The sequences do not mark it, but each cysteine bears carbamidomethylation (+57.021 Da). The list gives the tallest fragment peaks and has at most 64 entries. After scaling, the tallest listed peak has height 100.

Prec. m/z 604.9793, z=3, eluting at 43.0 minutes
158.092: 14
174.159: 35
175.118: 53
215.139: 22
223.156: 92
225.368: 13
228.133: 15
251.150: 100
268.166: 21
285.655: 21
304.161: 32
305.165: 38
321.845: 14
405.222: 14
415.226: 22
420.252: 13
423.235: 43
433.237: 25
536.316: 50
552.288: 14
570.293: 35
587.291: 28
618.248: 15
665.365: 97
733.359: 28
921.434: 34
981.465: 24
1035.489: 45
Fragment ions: 433.237 (y4), 570.293 (y5), 285.655 (y5++), 733.359 (y6), 921.434 (y8), 1035.489 (y9), 251.150 (b2), 423.235 (b4), 536.316 (b5), 665.365 (b6), 415.226 (y4-H2O), 552.288 (y5-H2O), 405.222 (b4-H2O), 223.156 (a2), 215.139 (int LT), 228.133 (int IN)
Peptide candidates:
1. HLTAIEINSTYHGTQK (99%)
Elemental formula: C79H125N23O26; Backbone bonds with an ion: 9 of 15; Neutral mass: 1811.916 Da

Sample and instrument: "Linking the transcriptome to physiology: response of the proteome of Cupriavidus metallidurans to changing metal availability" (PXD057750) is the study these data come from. Species: Cupriavidus metallidurans CH34. Sample conditions: medium: Tris-buffered mineral salt medium with sodium gluconate. Digestion of the proteins employed trypsin. Data were collected with HCD fragmentation on Orbitrap Exploris 480.